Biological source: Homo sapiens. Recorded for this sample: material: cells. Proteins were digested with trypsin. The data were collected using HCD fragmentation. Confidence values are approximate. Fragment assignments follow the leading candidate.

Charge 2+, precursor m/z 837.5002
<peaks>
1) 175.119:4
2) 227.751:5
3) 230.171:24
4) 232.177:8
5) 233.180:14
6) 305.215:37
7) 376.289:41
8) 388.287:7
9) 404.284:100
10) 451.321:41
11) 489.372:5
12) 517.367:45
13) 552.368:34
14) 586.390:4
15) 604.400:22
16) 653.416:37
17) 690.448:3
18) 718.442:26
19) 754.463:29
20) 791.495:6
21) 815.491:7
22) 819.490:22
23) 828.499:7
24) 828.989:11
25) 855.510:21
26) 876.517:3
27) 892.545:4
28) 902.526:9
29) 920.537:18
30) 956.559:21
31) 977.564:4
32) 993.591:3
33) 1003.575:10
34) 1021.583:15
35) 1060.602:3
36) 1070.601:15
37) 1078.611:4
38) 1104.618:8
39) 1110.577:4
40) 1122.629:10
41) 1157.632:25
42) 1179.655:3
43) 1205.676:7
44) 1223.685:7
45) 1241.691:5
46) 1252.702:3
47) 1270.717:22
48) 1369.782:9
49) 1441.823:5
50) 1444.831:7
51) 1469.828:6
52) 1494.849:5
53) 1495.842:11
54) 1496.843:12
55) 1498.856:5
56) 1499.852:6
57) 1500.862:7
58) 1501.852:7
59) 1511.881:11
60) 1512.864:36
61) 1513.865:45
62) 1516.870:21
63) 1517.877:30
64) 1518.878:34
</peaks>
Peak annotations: 305.215 is whole tag | 376.289 is a1+ | 404.284 is b1+ | 451.321 is y1+ | 489.372 is a2+ | 517.367 is b2+ | 552.368 is y2+ | 586.390 is b3-H2O+ | 604.400 is b3+ | 653.416 is y3+ | 690.448 is a4+ | 718.442 is b4+ | 754.463 is y4+ | 791.495 is a5+ | 819.490 is b5+ | 828.499 is precursor-H2O++ | 828.989 is precursor-NH3++ | 855.510 is y5+ | 892.545 is a6+ | 902.526 is b6-H2O+ | 920.537 is b6+ | 956.559 is y6+ | 993.591 is a7+ | 1003.575 is b7-H2O+ | 1021.583 is b7+ | 1070.601 is y7+ | 1104.618 is b8-H2O+ | 1122.629 is b8+ | 1157.632 is y8+ | 1205.676 is b9-H2O+ | 1223.685 is b9+ | 1252.702 is y9-H2O+ | 1270.717 is y9+
Top candidate: [TMTpro]-VLSNTTTTTK[TMTpro] (0.99)
Formula: C60[13C]14H130N14[15N]4O24 | Calculated monoisotopic mass: 1672.9856 Da | Explained intensity: 66% | Protein's organism: Homo sapiens | Precursor neutral mass: 1672.986 Da | Order not fixed by the main ion series: none